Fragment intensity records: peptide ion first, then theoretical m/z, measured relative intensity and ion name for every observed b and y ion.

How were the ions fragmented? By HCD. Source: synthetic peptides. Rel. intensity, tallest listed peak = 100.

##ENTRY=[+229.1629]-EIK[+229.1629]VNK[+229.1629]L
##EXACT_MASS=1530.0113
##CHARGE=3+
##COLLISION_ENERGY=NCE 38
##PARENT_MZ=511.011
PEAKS
132.102 ... 9 y1,
359.213 ... 94 b1,
415.281 ... 46 b3^2+,
464.815 ... 35 b4^2+,
472.297 ... 31 b2,
489.360 ... 37 y2,
521.837 ... 46 b5^2+,
530.368 ... 55 y5^2+,
586.910 ... 100 y6^2+,
603.403 ... 62 y3,
702.471 ... 65 y4
$$$$

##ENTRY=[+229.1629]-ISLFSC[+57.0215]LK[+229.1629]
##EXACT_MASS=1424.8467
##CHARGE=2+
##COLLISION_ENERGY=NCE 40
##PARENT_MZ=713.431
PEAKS
343.254 ... 86 b1,
376.276 ... 85 y1,
430.286 ... 100 b2,
489.360 ... 31 y2,
543.370 ... 53 b3,
649.390 ... 16 y3,
690.439 ... 27 b4,
736.422 ... 25 y4,
777.471 ... 15 b5,
883.491 ... 10 y5,
937.501 ... 5 b6,
996.575 ... 3 y6,
1050.586 ... 2 b7,
1083.607 ... 5 y7
$$$$

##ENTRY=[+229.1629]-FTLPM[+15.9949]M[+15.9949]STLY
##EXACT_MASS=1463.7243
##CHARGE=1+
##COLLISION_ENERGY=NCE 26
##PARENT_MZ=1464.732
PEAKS
377.239 ... 6 b1,
478.286 ... 17 b2,
591.370 ... 100 b3,
688.423 ... 3 b4,
835.459 ... 11 b5,
874.369 ... 69 y7,
982.494 ... 9 b6,
987.453 ... 9 y8,
1069.526 ... 9 b7,
1170.574 ... 16 b8,
1283.658 ... 38 b9
$$$$

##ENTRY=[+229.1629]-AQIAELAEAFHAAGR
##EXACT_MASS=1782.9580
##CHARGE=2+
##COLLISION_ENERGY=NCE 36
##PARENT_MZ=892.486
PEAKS
175.119 ... 21 y1,
232.140 ... 7 y2,
301.207 ... 67 b1,
303.178 ... 11 y3,
374.215 ... 18 y4,
429.266 ... 100 b2,
511.274 ... 15 y5,
542.350 ... 36 b3,
613.387 ... 26 b4,
658.342 ... 9 y6,
705.883 ... 11 b11^2+,
729.379 ... 31 y7,
741.401 ... 11 b12^2+,
742.430 ... 41 b5,
776.920 ... 6 b13^2+,
805.430 ... 3 b14^2+,
855.514 ... 17 b6,
858.422 ... 7 y8,
926.551 ... 15 b7,
929.459 ... 15 y9,
1042.543 ... 17 y10,
1055.593 ... 15 b8,
1126.631 ... 14 b9,
1171.585 ... 10 y11,
1242.623 ... 22 y12,
1273.699 ... 10 b10,
1355.707 ... 9 y13,
1410.758 ... 1 b11,
1483.765 ... 5 y14,
1609.854 ... 1 b14
$$$$

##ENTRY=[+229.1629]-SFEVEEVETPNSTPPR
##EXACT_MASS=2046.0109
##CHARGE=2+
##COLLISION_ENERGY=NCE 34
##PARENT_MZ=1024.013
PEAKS
175.119 ... 11 y1,
272.172 ... 5 y2,
317.202 ... 55 b1,
369.224 ... 67 y3,
464.271 ... 29 b2,
470.272 ... 12 y4,
557.304 ... 8 y5,
593.313 ... 100 b3,
671.347 ... 3 y6,
692.382 ... 41 b4,
768.400 ... 37 y7,
821.424 ... 40 b5,
869.448 ... 48 y8,
950.467 ... 51 b6,
998.490 ... 22 y9,
1049.535 ... 27 b7,
1097.559 ... 21 y10,
1178.578 ... 27 b8,
1226.601 ... 15 y11,
1279.625 ... 20 b9,
1355.644 ... 16 y12,
1454.712 ... 9 y13,
1583.755 ... 5 y14,
1730.823 ... 3 y15
$$$$

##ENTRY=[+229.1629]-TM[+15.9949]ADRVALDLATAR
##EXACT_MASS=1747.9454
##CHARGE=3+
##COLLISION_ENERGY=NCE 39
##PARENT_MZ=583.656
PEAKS
175.119 ... 68 y1,
246.156 ... 11 y2,
331.218 ... 11 b1,
347.204 ... 5 y3,
410.713 ... 5 b5^2+,
418.241 ... 16 y4,
531.325 ... 100 y5,
543.325 ... 63 y10^2+,
609.821 ... 32 b9^2+,
636.357 ... 11 y12^2+,
646.352 ... 32 y6,
666.363 ... 11 b10^2+,
701.882 ... 5 b11^2+,
759.436 ... 26 y7,
830.473 ... 26 y8,
929.541 ... 16 y9
$$$$

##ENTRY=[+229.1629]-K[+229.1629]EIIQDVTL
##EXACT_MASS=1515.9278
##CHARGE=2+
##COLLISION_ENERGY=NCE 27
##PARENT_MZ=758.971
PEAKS
233.150 ... 9 y2,
447.245 ... 1 y4,
471.823 ... 7 b4^2+,
535.852 ... 11 b5^2+,
575.304 ... 2 y5,
587.428 ... 1 b1,
593.366 ... 93 b6^2+,
642.900 ... 100 b7^2+,
693.424 ... 82 b8^2+,
716.471 ... 2 b2,
829.555 ... 3 b3,
942.639 ... 3 b4,
1070.697 ... 1 b5,
1185.724 ... 2 b6,
1284.793 ... 2 b7
$$$$

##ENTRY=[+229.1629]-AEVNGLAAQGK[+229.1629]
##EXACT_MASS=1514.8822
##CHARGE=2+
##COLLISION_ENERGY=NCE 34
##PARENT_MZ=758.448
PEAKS
301.207 ... 41 b1,
376.276 ... 24 y1,
430.250 ... 100 b2,
433.297 ... 62 y2,
529.318 ... 43 b3,
561.356 ... 36 y3,
632.393 ... 45 y4,
643.361 ... 33 b4,
700.383 ... 31 b5,
703.430 ... 53 y5,
813.467 ... 42 b6,
816.514 ... 10 y6,
873.536 ... 27 y7,
884.504 ... 34 b7,
955.541 ... 20 b8,
987.578 ... 32 y8,
1083.600 ... 16 b9,
1086.647 ... 17 y9,
1140.621 ... 5 b10,
1215.689 ... 13 y10
$$$$

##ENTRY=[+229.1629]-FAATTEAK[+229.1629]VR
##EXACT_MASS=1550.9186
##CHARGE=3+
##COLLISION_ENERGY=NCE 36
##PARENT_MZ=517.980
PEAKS
175.119 ... 88 y1,
351.745 ... 100 y4^2+,
377.239 ... 24 b1,
448.276 ... 21 b2,
517.314 ... 17 y7^2+,
519.313 ... 30 b3,
552.832 ... 18 y8^2+,
588.351 ... 70 y9^2+,
620.361 ... 22 b4,
639.877 ... 94 b8^2+,
689.411 ... 63 b9^2+,
702.482 ... 9 y4,
721.408 ... 18 b5,
850.451 ... 31 b6,
921.488 ... 8 b7,
932.573 ... 7 y6,
1033.620 ... 15 y7,
1104.657 ... 9 y8
$$$$